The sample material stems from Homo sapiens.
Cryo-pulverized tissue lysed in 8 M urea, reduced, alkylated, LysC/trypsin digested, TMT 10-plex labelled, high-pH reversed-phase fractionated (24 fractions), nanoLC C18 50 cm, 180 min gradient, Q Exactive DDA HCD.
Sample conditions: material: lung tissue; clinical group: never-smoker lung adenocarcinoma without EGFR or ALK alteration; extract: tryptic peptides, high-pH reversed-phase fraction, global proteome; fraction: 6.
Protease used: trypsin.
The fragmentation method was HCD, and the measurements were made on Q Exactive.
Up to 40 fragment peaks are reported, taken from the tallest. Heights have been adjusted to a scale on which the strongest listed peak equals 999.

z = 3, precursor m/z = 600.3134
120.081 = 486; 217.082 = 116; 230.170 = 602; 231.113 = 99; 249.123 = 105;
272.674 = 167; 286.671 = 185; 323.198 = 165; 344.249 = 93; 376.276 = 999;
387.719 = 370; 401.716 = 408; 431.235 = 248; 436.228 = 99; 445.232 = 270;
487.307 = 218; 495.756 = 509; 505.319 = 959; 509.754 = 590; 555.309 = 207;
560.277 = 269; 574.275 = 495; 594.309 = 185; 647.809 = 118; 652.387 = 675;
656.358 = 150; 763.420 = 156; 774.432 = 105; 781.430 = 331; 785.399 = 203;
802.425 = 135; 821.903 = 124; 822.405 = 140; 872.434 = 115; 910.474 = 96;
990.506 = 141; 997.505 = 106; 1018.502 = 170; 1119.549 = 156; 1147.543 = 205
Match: (tmt)-RGETESEEFEK(tmt)
Match confidence: near certain
Close rivals: none
PTMs: a TMT 6/10/11-plex tag on the N-terminus and a TMT 6/10/11-plex tag on K11 | Chemical formula: C71[13C]8H125N17[15N]2O28 | Calculated monoisotopic mass: 1797.9151 Da | Precursor error: +1.8 ppm | Explained intensity: 79% | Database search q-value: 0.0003 | Neutral mass: 1797.918 Da | Order not shown by the fragments: R1-E3, T4-E5
Assigned peaks:
- 376.276: y1
- 505.319: y2
- 652.387: y3
- 781.430: y4
- 910.474: y5
- 997.505: y6
- 286.671: b3(2+)
- 802.425: b5
- 401.716: b5(2+)
- 445.232: b6(2+)
- 1018.502: b7
- 509.754: b7(2+)
- 1147.543: b8
- 574.275: b8(2+)
- 647.809: b9(2+)
- 487.307: y2-18
- 763.420: y4-18
- 555.309: b3-17
- 656.358: b4-17
- 785.399: b5-17
- 872.434: b6-17
- 436.228: b6-18(2+)
- 774.432: a5
- 990.506: a7
- 1119.549: a8
- 594.309: precursor-18(3+)
- 217.082: internal ES
- 120.081: F immonium
- 230.170: whole tag